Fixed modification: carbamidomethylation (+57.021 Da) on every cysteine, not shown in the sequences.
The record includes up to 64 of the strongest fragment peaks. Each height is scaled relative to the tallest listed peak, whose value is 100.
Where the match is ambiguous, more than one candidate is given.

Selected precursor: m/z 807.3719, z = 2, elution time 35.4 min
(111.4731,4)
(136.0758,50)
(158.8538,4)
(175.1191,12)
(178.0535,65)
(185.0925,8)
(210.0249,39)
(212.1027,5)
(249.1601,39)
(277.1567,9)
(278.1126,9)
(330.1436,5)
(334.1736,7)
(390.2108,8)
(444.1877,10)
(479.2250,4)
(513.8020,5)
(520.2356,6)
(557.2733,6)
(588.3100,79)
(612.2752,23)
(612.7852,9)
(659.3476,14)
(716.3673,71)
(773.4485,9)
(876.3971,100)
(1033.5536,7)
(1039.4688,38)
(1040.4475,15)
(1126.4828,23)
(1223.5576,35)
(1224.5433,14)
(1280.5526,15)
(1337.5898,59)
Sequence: LYGGPSYCGAPTSQR - 99%
Modifications: only the fixed ones
Elemental formula: C69H104N20O23S
Theoretical neutral mass: 1612.7304 Da
Precursor error: -0.7 ppm
Bond coverage: 11 of 14
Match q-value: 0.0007
Stretches of unproven order: L1-Y2, P11-T12, S13-Q14
Identified fragments: Imm-Y 136.0758, y1 175.1191, PS internal 185.0925, GGP internal 212.1027, a2 249.1601, b2 277.1567, YGG internal 278.1126, b3 334.1736, y3 390.2108, y9(2+) 520.2356, b6-H2O 557.2733, y5 588.3100, y11(2+) 612.2752, y6 659.3476, y7 716.3673, y8 876.3971, y9 1039.4688, y10 1126.4828, y11 1223.5576, b12 1224.5433, y12 1280.5526, y13 1337.5898

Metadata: The proteins had been digested by trypsin. For these measurements the instrument was Q Exactive and fragmentation was done by HCD.